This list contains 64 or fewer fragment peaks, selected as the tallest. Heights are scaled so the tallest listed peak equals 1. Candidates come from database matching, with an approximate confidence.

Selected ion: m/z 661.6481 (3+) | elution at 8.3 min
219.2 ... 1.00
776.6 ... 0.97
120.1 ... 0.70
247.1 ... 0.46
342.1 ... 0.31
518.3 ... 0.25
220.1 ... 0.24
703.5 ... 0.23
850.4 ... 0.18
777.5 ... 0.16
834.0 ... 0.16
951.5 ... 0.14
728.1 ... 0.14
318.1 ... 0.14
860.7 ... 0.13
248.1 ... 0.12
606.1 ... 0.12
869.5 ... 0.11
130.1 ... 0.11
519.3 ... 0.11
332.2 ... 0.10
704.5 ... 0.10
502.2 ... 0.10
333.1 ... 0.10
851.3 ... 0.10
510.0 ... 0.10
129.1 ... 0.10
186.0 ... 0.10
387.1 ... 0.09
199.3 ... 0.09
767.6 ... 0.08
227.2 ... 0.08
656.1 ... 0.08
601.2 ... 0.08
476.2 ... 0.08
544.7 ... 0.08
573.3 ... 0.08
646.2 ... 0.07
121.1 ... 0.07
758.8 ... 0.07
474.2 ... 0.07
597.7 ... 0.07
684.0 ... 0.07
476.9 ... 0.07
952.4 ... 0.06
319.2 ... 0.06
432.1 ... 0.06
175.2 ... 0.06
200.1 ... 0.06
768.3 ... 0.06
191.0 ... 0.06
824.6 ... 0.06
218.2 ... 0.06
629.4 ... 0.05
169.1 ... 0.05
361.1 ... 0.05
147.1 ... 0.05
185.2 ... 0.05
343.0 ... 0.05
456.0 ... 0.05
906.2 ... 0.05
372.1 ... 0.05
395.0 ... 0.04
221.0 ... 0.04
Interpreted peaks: [(147.1, "y(1)"), (218.2, "y(2)"), (332.2, "y(3)"), (518.3, "y(5)"), (703.5, "y(7)"), (850.4, "y(8)"), (951.5, "y(9)"), (476.2, "y(9)^2"), (606.1, "y(11)^2"), (728.1, "y(13)^2"), (776.6, "y(14)^2"), (247.1, "b(2)"), (432.1, "b(4)"), (387.1, "b(7)^2"), (129.1, "y(1)-18"), (130.1, "y(1)-17"), (629.4, "y(6)-17"), (219.2, "a(2)"), (318.1, "b(3) or y(9)^3"), (120.1, "imm(F)"), (519.3, "y(5) 13C"), (704.5, "y(7) 13C"), (851.3, "y(8) 13C"), (952.4, "y(9) 13C")]
ID: VFANPEDC(+57.02)VTFGKGENAK [0.99]
Modified residues: carbamidomethylation on C8 | Calculated mass: 1981.9204 Da | Share of listed intensity explained: 61% | Bonds covered: 11 of 17 | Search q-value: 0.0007 | Precursor neutral mass: 1981.922 Da

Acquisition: Proteins were digested with trypsin. Recorded on Orbitrap Fusion Lumos. Fragment m/z values are accurate only to about 0.5.